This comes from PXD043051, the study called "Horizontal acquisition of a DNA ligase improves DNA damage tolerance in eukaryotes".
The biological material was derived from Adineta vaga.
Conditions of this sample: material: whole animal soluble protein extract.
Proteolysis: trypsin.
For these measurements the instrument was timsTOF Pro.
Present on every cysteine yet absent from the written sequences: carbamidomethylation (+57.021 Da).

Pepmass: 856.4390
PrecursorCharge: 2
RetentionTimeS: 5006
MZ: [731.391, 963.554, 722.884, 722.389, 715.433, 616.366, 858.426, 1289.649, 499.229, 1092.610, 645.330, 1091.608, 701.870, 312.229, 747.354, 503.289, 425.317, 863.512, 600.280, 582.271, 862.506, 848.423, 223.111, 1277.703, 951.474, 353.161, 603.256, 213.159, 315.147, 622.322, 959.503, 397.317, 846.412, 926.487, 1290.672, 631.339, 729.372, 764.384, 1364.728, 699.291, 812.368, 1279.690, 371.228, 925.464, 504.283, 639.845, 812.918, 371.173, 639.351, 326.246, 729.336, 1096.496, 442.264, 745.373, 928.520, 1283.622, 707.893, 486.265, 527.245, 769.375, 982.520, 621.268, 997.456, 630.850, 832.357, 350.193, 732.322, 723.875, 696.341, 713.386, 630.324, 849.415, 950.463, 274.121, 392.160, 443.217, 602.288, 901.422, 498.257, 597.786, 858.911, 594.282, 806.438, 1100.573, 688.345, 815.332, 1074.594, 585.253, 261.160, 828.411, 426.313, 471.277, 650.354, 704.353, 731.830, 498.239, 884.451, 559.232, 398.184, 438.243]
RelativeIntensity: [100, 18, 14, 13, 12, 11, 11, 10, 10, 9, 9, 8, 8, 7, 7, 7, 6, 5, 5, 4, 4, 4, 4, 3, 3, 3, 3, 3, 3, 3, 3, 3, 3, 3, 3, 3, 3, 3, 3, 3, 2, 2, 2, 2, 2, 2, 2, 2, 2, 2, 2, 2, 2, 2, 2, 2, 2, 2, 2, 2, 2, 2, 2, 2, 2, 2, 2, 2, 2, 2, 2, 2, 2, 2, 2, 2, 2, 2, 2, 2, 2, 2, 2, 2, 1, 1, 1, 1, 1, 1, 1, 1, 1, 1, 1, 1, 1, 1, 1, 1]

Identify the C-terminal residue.
K, lysine.

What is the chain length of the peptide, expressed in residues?
Length: 14 residues.

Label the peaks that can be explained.
* 503.289 = y4
* 616.366 = y5 +I
* 715.433 = y6 +V
* 862.506 = y7 +F
* 963.554 = y8 +T
* 1091.608 = y9 +Q
* 1277.703 = y10 +W
* 639.351 = y10++
* 1364.728 = y11 +S
* 731.391 = y12++ +P
* 812.918 = y13++ +Y
* 621.268 = b5
* 997.456 = b8 +QTF
* 1096.496 = b9 +V
* 371.228 = y3-H2O
* 486.265 = y4-NH3
* 1074.594 = y9-NH3
* 722.389 = y12-H2O++
* 722.884 = y12-NH3++
* 603.256 = b5-H2O
* 832.357 = b7-H2O
* 223.111 = a2
* 213.159 = int VI
* 274.121 = int SW
* 315.147 = int WQ
* 353.161 = int PSW-H2O
* 371.173 = int PSW
* 499.229 = int PSWQ
* 600.280 = int PSWQT
* 1092.610 = y9 isotope

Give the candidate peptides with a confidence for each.
* SYPSWQTFVINELK	confident

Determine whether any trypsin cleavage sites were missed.
No missed sites.